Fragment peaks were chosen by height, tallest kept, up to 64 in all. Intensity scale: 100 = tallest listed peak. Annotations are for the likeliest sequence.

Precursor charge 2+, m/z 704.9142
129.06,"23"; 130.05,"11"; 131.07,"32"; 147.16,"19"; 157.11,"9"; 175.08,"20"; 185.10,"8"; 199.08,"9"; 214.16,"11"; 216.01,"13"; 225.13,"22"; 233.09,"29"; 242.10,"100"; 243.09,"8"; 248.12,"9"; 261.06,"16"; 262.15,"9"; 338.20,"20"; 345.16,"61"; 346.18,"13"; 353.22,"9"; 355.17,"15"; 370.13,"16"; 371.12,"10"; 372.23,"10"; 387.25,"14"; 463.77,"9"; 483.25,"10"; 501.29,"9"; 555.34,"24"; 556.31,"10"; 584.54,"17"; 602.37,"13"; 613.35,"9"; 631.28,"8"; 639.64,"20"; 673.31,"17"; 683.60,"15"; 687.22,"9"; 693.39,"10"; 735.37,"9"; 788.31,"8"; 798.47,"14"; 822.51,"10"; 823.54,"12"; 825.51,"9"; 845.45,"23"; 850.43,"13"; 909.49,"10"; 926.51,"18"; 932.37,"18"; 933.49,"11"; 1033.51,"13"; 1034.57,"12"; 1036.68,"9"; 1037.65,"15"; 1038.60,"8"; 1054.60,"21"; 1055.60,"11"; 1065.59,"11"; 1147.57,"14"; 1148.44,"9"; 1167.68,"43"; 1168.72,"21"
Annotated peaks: 129.06 -> y1-H2O | 147.16 -> y1 | 214.16 -> a2 | 225.13 -> b2-NH3 | 242.10 -> b2 | 248.12 -> y2 | 338.20 -> b3-NH3 | 345.16 -> y3 | 355.17 -> b3 | 463.77 -> y8++ | 483.25 -> b4 | 555.34 -> y5 | 556.31 -> y5 isotope | 584.54 -> y10++ | 798.47 -> y7 | 909.49 -> y8-NH3 | 926.51 -> y8 | 1054.60 -> y9 | 1055.60 -> y9 isotope | 1167.68 -> y10 | 1168.72 -> y10 isotope
Best hit: IQLQQDKPLPTK
Match confidence: 0.99
Modified residues: none
Molecular formula: C63H109N17O19
Calculated mass: 1407.8086 Da
Error: +3.7 ppm
Share of listed intensity explained: 47%
Bond coverage: 8 of 11
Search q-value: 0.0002
Precursor neutral mass: 1407.814 Da

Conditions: Species: Sus scrofa domesticus. Sample details: strain: Yorkshire; material: seminal plasma extracellular vesicles; extract: ultracentrifugation-isolated vesicles, urea lysis, FASP trypsin digest. Protein cleavage by trypsin. Fragmentation was carried out by HCD, with Orbitrap Fusion as the instrument. Low-resolution MS/MS; allow 0.5 m/z on fragment masses.